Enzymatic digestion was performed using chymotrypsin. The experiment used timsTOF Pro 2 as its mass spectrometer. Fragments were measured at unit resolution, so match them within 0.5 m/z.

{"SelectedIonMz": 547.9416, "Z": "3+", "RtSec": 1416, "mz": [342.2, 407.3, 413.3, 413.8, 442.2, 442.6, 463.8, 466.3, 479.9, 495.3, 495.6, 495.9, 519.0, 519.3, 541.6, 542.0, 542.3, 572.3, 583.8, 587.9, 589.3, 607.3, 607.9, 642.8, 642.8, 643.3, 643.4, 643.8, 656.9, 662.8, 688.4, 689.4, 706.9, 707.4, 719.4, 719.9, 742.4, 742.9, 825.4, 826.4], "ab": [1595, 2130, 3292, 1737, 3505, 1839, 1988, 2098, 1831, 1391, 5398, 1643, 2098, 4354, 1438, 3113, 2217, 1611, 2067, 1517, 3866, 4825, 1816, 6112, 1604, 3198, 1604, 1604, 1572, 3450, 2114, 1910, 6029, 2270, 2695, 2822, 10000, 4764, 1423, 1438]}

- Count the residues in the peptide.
  14 amino acid residues.

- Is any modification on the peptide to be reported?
  Yes, it bears carbamidomethylation on C7.

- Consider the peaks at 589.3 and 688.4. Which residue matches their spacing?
  gap=99.1; residue=valine (V); residue mass=99.1

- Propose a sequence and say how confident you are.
  SAAKAIC[Carbamidomethyl]DHVRDIW
Est. probability: 99%

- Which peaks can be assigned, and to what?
  y4 at 589.3, y5 at 688.4, y6 at 825.4, y6(2+) at 413.3, y9(2+) at 607.3, y10(2+) at 642.8, y11(2+) at 706.9, y12(2+) at 742.4, y12(3+) at 495.6, y13(3+) at 519.3, b12(2+) at 662.8, b12(3+) at 442.2, b13(2+) at 719.4, y4-NH3 at 572.3

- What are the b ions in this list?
  b12 and b13.

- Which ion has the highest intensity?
  At m/z 742.4 the ion is y12(2+), which denotes the last 12 residues (AKAICDHVRDIW), charge 2+.

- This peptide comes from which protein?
  Malate dehydrogenase, cytoplasmic (MDH1, P40925), residues 245 to 258.